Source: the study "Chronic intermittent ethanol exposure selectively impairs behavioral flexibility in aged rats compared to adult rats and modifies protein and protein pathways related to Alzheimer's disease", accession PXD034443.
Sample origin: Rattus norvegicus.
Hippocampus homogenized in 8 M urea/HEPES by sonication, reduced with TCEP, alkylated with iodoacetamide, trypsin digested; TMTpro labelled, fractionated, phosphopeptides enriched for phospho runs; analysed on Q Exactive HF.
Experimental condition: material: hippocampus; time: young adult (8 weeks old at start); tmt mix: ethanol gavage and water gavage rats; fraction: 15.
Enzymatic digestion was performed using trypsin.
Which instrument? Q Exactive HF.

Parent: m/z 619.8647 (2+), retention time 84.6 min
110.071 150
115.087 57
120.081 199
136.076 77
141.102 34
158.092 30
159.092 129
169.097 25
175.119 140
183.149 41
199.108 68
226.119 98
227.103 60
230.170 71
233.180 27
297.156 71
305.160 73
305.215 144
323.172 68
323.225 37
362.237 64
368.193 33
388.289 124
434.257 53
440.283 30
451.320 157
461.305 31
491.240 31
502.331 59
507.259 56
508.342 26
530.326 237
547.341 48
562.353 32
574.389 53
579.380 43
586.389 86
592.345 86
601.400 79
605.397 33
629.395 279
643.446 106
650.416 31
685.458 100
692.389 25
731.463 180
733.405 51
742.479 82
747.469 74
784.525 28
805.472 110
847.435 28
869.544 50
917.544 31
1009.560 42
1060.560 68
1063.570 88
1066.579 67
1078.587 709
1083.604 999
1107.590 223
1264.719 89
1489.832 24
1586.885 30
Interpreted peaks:
120.081: imm(F)
158.092: y1-17
159.092: imm(W)
175.119: y1
305.160: y2-17
305.215: whole tag
434.257: b1
491.240: y3-17
547.341: b2
692.389: y5
731.463: b4
805.472: y6
917.544: b5
Peptide: [TMTpro]-EIALWFR (near certain)
Theoretical neutral mass: 1237.7144 Da
Precursor error: +0.4 ppm
Source protein: Nucleoside diphosphate kinase (Nme3, A6HCY6)
Position in protein: 146-152
Species: Rattus norvegicus
Measured neutral mass: 1237.715 Da
Order taken from the database: A3-L4